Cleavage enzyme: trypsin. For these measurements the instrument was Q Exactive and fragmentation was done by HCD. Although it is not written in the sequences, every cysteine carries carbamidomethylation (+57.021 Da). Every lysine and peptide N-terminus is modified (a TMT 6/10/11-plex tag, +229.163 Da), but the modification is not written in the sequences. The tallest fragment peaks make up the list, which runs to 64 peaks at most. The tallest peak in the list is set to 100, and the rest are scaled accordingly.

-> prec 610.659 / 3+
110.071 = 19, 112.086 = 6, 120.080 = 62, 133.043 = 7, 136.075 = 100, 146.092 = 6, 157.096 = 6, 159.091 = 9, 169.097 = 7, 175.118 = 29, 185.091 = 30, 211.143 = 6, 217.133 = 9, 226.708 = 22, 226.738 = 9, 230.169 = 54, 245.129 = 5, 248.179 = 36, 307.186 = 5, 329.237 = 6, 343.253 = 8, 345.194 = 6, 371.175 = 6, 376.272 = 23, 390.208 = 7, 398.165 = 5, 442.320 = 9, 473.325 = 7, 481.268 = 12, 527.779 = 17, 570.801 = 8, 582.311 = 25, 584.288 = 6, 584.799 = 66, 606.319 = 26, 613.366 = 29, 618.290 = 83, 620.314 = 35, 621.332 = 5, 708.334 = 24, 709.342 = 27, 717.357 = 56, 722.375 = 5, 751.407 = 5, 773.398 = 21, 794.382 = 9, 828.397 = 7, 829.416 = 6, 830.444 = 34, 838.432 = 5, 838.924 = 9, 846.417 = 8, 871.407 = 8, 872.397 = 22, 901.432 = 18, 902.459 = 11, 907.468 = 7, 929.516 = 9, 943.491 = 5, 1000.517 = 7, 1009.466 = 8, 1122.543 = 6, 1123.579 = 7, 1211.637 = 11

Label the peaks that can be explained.
| m/z | ion |
|---|---|
| 175.118 | y1 +R |
| 613.366 | y5 |
| 307.186 | y5^2+ |
| 773.398 | y6 +C |
| 1000.517 | y8 +VQ |
| 345.194 | b1 +D |
| 618.290 | b4 +ASD |
| 717.357 | b5 +V |
| 830.444 | b6 +L |
| 929.516 | b7 +V |
| 371.175 | internal CPL |
| 112.086 | immonium R-17 |
| 133.043 | immonium C(cam) |
| 230.169 | cleaved tag |

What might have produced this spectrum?
* DASDVLVQCPLLDR (0.99)

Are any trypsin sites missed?
None were missed.

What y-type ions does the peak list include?
y1, y5, y6 and y8.

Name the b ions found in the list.
b1, b4, b5, b6 and b7.

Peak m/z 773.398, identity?
The peak at m/z 773.398 is y6: the last 6 residues (CPLLDR), charge 1+.